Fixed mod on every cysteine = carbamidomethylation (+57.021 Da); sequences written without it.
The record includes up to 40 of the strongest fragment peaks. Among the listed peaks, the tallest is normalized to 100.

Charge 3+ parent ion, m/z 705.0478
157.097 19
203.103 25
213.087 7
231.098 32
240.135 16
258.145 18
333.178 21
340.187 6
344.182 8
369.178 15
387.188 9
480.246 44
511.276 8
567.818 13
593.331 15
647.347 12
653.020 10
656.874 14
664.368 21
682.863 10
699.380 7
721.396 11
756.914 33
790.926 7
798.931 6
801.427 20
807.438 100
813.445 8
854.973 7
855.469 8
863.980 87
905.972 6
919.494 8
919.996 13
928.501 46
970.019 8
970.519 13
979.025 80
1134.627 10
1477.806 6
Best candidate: GVTELTAEERLLHAIFGEK [confident]
Modifications: none
Share of listed intensity explained: 91%
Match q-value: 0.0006
Stretches of unproven order: G1-V2, E9-L12, E18-K19
Peak identities:
ion	m/z
b2	157.10
TE-CO internal	203.10
TE-H2O internal	213.09
TE internal	231.10
b3-H2O	240.14
b3	258.15
y3	333.18
TEL internal	344.18
b4-H2O	369.18
b4	387.19
y4	480.25
y5	593.33
y6-NH3	647.35
y17^3	653.02
y11^2	656.87
y6	664.37
p-NH3^3	699.38
y12^2	721.40
y13^2	756.91
y14-NH3^2	798.93
y7	801.43
y14^2	807.44
y15-H2O^2	854.97
y15-NH3^2	855.47
y15^2	863.98
b17^2	919.49
y16-NH3^2	920.00
y16^2	928.50
y17-H2O^2	970.02
y17-NH3^2	970.52
y17^2	979.03

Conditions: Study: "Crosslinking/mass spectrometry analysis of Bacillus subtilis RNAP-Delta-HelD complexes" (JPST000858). Conditions of this sample: organism: Bacillus subtilis; material: purified RNA polymerase complex; genotype: RNAP from helD and rpoE (delta) deletion strain; treatment: delta and HelD added; extract: unfractionated digest (10%). Cleaved with trypsin. Instrument used: Orbitrap Fusion Lumos.